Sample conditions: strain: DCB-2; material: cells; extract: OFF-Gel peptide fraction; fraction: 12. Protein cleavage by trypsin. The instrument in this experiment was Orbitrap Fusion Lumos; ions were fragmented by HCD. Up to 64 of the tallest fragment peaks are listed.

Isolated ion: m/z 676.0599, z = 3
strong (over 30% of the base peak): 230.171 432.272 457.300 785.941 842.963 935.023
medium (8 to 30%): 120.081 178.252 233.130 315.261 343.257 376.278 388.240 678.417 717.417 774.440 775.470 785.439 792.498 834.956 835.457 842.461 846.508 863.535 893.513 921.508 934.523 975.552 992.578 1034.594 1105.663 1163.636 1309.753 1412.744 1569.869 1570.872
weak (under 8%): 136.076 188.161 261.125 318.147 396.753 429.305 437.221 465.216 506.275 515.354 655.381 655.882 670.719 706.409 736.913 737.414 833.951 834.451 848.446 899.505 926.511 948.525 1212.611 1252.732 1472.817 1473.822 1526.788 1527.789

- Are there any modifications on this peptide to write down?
  Yes, record a TMT 6/10/11-plex tag on the N-terminus and a TMT 6/10/11-plex tag on K13.

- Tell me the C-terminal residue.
  Lysine, written K.

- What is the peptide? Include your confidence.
  [TMT6plex]-INPYGFIEAPYRK[TMT6plex] (0.99)

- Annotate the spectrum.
  Imm-F = 120.081, Imm-Y = 136.076, cleaved tag = 230.171, internal PY-28 = 233.130, internal PY = 261.125, a1 = 315.261, internal PYG = 318.147, b1 = 343.257, y1 = 376.278, y4-17^2 = 388.240, y4^2 = 396.753, a2 = 429.305, y5^2 = 432.272, b2 = 457.300, internal PYGF = 465.216, y2-17 = 515.354, y9^2 = 655.381, y9^2 13C = 655.882, y3-17 = 678.417, b4 = 717.417, y10^2 = 736.913, y10^2 13C = 737.414, b5 = 774.440, y4-17 = 775.470, y11^2 = 785.439, y11^2 13C = 785.941, y4 = 792.498, y12-17^2 = 833.951, y12-17^2 13C = 834.451, y12-17^2 13C2 = 834.956, y12-17^2 13C3 = 835.457, y12^2 = 842.461, y12^2 13C = 842.963, y5-17 = 846.508, y5 = 863.535, a6 = 893.513, b6 = 921.508, y6-17 = 975.552, y6 = 992.578, b7 = 1034.594, y7 = 1105.663, b8 = 1163.636, y8 = 1252.732, y9 = 1309.753, y10 = 1472.817, y10 13C = 1473.822, y11 = 1569.869, y11 13C = 1570.872